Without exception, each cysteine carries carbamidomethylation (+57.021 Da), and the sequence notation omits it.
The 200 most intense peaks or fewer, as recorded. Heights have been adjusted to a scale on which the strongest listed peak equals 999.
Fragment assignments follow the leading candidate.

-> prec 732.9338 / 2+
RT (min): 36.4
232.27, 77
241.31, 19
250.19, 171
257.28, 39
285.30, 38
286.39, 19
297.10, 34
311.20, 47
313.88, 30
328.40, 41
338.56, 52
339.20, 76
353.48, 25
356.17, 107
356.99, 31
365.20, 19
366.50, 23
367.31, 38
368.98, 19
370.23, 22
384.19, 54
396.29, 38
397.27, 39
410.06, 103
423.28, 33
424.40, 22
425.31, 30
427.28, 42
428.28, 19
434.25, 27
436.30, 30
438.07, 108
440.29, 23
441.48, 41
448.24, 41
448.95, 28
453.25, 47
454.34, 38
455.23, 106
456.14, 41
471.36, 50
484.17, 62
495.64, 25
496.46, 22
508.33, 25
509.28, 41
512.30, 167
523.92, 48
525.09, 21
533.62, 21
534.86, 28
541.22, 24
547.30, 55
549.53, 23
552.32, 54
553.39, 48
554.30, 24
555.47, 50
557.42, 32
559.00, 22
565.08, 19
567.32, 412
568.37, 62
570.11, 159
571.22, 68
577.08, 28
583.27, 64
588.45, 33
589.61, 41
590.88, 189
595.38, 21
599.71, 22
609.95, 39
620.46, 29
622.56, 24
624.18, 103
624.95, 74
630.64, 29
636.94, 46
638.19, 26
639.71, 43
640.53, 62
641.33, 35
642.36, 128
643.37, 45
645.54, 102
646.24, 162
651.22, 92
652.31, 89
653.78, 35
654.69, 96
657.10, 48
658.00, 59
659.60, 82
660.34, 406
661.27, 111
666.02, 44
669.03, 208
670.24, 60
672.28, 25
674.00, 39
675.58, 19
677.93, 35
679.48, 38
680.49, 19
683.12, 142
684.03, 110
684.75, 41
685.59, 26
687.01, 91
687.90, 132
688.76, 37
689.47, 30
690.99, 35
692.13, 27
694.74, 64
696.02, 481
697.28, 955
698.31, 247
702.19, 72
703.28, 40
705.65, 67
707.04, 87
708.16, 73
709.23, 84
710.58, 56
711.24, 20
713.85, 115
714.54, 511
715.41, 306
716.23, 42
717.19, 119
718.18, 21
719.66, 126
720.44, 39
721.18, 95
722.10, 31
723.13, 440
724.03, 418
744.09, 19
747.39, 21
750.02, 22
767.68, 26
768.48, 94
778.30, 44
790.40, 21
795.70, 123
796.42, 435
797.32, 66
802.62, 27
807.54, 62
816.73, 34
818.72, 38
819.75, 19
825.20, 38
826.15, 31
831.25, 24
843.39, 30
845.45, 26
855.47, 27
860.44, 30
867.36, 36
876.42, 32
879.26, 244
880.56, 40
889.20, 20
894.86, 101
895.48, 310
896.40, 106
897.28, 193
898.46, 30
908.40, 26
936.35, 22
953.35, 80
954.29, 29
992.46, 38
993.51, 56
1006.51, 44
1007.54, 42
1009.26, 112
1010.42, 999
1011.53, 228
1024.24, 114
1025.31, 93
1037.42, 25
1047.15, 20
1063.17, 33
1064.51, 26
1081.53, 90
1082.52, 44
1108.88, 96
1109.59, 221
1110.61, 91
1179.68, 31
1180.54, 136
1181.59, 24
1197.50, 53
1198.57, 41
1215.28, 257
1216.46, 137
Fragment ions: 250.19 (y2 +PK[Label:13C(6)]), 384.19 (y3 +K[Label:13C(6)]), 512.30 (y5 +AG), 697.28 (y7 +GQ), 796.42 (y8 +V), 895.48 (y9 +V), 1010.42 (y10 +D), 1109.59 (y11 +V), 1180.54 (y12 +A), 590.88 (y12^2), 356.17 (b4), 455.23 (b5 +V), 570.11 (b6 +D), 768.48 (b8 +VV), 953.35 (b10 +GQ), 1024.24 (b11 +A), 1081.53 (b12 +G), 438.07 (b5-NH3), 651.22 (b7-H2O), 356.99 (b4+i), 456.14 (b5+i), 571.22 (b6+i), 698.31 (y7+i), 896.40 (y9+i), 954.29 (b10+i), 1011.53 (y10+i), 1025.31 (b11+i), 1082.52 (b12+i), 1110.61 (y11+i), 1181.59 (y12+i)
Peptide candidates:
1) VGQAVDVVGQAGK[Label:13C(6)]PK[Label:13C(6)] - 99%
Theoretical neutral mass: 1463.8499 Da | Mass error: +2.2 ppm | Measured neutral mass: 1463.853 Da | Order not fixed by the main ion series: V1-Q3, G9-Q10, P14-K15

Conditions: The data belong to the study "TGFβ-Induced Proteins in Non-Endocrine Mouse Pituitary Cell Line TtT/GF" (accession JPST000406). The biological material was derived from Mus musculus. Sample conditions: strain: TtT/GF; material: cultured cells; silac mix: vehicle (light) and SB431542 TGFβ receptor I inhibitor (heavy); fraction: fraction 19. The peptides come from proteins digested with trypsin. Data acquired on LTQ Orbitrap. Fragment m/z values are accurate only to about 0.5.